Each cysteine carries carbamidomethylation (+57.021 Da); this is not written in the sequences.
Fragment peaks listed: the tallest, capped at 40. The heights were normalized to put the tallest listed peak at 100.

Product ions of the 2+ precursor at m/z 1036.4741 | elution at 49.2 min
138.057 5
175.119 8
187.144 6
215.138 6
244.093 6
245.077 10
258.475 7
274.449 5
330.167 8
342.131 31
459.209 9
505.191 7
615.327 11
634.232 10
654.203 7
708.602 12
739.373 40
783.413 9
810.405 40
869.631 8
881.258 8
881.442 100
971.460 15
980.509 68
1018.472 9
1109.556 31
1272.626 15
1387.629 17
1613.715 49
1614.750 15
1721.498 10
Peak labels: {"175.119": "y1", "739.373": "y7", "810.405": "y8", "881.442": "y9", "980.509": "y10", "1109.556": "y11", "1272.626": "y12", "1387.629": "y13", "1613.715": "y15", "215.138": "b2", "330.167": "b3", "459.209": "b4", "187.144": "a2", "245.077": "internal DE", "342.131": "internal DEP", "505.191": "internal PEDY", "634.232": "internal PEDYE"}
Suggested sequence: ITDEPEDYEVAAGSTATFR
P(correct): 99%
Modified residues: none; Elemental formula: C89H134N22O35; Monoisotopic mass: 2070.9382 Da; Intensity explained: 78%; Cleavages seen: 11 of 18; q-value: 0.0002; Source protein: Neuroglian isoform X1 (411829, A0A7M7MKH7); Species: Apis mellifera; Neutral mass: 2070.934 Da; Order not fixed by the main ion series: I1-T2, P5-E6, G13-F18

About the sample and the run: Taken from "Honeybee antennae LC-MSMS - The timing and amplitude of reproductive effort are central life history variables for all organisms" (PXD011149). Derived from Apis mellifera. Digested with trypsin. Note that the instrument was Q Exactive.